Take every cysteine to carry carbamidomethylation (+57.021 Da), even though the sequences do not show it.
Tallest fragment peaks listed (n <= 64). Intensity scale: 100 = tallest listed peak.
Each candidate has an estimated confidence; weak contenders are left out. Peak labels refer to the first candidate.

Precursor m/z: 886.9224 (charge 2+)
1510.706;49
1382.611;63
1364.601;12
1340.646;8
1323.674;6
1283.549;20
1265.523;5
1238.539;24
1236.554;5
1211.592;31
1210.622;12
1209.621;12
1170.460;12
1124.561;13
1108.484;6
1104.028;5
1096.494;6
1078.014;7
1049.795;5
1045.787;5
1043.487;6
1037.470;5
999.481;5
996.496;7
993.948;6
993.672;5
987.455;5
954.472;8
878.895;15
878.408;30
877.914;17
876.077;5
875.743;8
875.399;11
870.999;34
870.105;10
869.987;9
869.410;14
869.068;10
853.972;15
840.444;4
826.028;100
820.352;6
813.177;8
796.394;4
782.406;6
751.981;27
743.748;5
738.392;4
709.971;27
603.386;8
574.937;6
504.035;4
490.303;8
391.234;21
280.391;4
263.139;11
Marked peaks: 263.14 y2+, 391.23 y3+, 490.30 y4+, 603.39 y5+, 877.91 precursor-H2O++, 878.41 precursor-NH3++, 996.50 y8+, 1124.56 y10+, 1170.46 b11+, 1211.59 y11+, 1265.52 b12-H2O+, 1283.55 b12+, 1340.65 y12+, 1364.60 b13-H2O+, 1382.61 b13+, 1510.71 b14+
Peptide call: VEGFESGADDYIVKPF
Assignment confidence: 99%
Mods: none
Formula: C82H117N17O27
Theoretical neutral mass: 1771.8305 Da
Intensity explained: 40%
Measured neutral mass: 1771.830 Da
Stretches of unproven order: V1-F4, G7-A8, D9-Y11, P15-F16

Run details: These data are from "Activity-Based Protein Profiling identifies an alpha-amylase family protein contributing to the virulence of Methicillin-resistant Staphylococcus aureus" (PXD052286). Sample from Staphylococcus aureus. The sample: strain: USA300 JE2; material: cells; medium: tryptic soy agar with 100 mM MgCl2; time: 24 h growth; extract: streptavidin enrichment of probe-labelled proteins. Digestion enzyme: trypsin. MS instrument: LTQ Orbitrap | fragmentation: CID.